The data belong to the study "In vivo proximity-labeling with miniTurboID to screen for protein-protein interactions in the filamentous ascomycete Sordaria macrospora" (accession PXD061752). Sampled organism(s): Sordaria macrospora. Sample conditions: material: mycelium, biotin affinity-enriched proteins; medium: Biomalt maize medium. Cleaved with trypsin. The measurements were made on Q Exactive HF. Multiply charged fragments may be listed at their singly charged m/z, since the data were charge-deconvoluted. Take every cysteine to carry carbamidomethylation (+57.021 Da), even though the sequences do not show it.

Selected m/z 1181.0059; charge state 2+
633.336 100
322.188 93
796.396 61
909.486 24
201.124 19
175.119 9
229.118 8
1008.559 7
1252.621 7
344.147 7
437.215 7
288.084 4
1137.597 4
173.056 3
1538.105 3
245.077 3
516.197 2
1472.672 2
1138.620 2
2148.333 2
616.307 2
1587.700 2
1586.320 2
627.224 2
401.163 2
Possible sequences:
* DLDGDEEDGYDEVIYPVDFR: 99%
Modified residues: none
Molecular formula: C103H145N23O41
Mass error: +0.2 ppm
Explained intensity: 97%
Backbone bonds with an ion: 13 of 19
Protein: Peptidase C14 caspase domain-containing protein (SMACR_08290, A0A8S8ZJ58)
Protein's organism: Sordaria macrospora
Peak identities: internal-DG at 173.056; y1 at 175.119; a2 at 201.124; b2 at 229.118; internal-DE at 245.077; internal-DGD at 288.084; y2 at 322.188; b3 at 344.147; b4 at 401.163; y3 at 437.215; b5 at 516.197; y5-NH3 at 616.307; b6-H2O at 627.224; y5 at 633.336; y6 at 796.396; y7 at 909.486; y8 at 1008.559; y9 at 1137.597; y10 at 1252.621